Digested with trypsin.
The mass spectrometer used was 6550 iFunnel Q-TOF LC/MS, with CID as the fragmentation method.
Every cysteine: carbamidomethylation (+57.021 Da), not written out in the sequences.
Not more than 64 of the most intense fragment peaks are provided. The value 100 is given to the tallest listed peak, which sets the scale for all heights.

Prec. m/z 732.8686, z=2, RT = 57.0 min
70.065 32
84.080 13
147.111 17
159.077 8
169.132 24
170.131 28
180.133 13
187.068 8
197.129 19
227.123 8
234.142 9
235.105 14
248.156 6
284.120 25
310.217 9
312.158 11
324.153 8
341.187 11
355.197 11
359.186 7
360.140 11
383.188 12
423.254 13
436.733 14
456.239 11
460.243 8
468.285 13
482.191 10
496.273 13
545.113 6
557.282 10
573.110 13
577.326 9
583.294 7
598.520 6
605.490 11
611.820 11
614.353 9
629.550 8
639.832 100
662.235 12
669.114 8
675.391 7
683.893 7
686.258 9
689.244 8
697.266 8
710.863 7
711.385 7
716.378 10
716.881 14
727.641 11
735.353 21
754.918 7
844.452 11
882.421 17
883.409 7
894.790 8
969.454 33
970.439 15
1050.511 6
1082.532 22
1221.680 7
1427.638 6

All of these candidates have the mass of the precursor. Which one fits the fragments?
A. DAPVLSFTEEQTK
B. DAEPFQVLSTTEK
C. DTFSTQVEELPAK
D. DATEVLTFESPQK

Pick A, DAPVLSFTEEQTK. Matched b and y ions per candidate: 11 for A, 3 for B, 1 for C and 4 for D.

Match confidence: 99%
Fragment ions: 70.07 -> imm. P; 84.08 -> imm. K-NH3; 147.11 -> y1; 159.08 -> a2; 187.07 -> b2; 248.16 -> y2; 284.12 -> b3; 355.20 -> a4; 359.19 -> y3-NH3; 360.14 -> internal TEE; 383.19 -> b4; 496.27 -> b5; 583.29 -> b6; 639.83 -> y11(2+); 735.35 -> y6; 882.42 -> y7; 969.45 -> y8; 1082.53 -> y9